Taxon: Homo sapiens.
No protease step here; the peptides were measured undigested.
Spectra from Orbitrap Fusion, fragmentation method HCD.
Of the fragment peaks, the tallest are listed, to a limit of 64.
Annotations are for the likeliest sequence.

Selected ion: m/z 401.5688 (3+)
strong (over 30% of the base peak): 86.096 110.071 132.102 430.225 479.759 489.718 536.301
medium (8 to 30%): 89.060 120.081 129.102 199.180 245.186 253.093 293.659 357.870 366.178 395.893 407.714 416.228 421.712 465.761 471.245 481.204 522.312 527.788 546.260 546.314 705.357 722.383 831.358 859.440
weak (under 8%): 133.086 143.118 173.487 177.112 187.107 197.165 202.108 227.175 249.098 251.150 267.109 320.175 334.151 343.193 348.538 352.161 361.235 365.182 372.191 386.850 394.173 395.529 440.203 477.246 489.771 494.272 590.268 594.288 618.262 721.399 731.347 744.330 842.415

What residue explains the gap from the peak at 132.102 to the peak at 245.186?
The difference is 113.084, which corresponds to leucine or isoleucine (L/I), residue mass 113.084.

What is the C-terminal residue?
Leucine or isoleucine, L/I.

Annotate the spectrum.
86.096 imm(L/I); 110.071 imm(H); 479.759 b8^2; 536.301 b9^2; 430.225 b7^2; 132.102 y1; 395.893 prec-NH3^3; 421.712 b7-NH3^2; 471.245 b8-NH3^2; 366.178 LHD internal; 705.357 b6-NH3; 245.186 y2; 481.204 HDVE internal; 859.440 b7; 253.093 HD internal; 722.383 b6; 527.788 b9-NH3^2; 477.246 b4-NH3; 251.150 LH internal; 227.175 y2-H2O; 267.109 EH internal; 842.415 b7-NH3; 352.161 HDV internal; 249.098 EH-H2O internal; 494.272 b4; 361.235 b3-H2O

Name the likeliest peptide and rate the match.
KLHDVEHVLI
Reliability: confident, 99%

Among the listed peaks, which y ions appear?
y1 and y2.

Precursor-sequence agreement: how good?
The computed m/z is 401.5679; the error is therefore +2.2 ppm.

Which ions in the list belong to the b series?
b4, b6, b7, b8 and b9.